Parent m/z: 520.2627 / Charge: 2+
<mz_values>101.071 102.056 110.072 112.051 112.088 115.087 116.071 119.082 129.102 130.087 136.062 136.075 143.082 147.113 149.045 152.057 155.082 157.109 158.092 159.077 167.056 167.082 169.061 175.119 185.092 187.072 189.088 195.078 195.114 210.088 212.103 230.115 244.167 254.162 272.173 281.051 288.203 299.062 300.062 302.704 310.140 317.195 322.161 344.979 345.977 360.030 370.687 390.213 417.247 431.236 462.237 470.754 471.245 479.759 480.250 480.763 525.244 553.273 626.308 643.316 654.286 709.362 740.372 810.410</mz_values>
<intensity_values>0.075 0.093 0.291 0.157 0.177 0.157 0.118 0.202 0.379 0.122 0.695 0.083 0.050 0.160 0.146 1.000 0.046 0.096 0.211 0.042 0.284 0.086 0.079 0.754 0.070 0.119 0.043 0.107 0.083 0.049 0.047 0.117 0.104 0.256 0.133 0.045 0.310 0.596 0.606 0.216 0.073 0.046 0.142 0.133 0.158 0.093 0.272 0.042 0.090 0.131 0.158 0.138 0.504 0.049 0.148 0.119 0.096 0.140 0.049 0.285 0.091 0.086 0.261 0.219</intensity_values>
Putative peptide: TQTGVYQSR
Probability: 0.85
Could also be: EGIPPDQQR (confidence 0.05)
More than one sequence is compatible with the scan.
Formula: C43H70N14O16; Matched intensity: 17%; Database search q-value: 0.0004; Precursor neutral mass: 1038.511 Da; Order not shown by the fragments: T1-Q2, G4-V5, Q7-S8
Matched peaks for the leading candidate: y1 at 175.119, y7 at 810.410, y1-NH3 at 158.092, imm. R-NH3 at 112.088, y4 at 553.273, b2 at 230.115, y1-H2O at 157.109, y6 at 709.362, imm. Y at 136.075, imm. Q at 101.071, b2-H2O at 212.103, y3 at 390.213

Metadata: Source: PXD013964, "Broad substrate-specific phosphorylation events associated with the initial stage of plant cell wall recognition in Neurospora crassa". Derived from Neurospora crassa. Sample conditions: strain: FGSC 2489; genotype: wild type; medium: Vogel's salts, pre-grown on 2% sucrose; treatment: glucomannodextrins; dose: 2 mM; time: 2 minute; extract: IMAC phosphopeptide enrichment. Protease used: trypsin. Recorded on Q Exactive.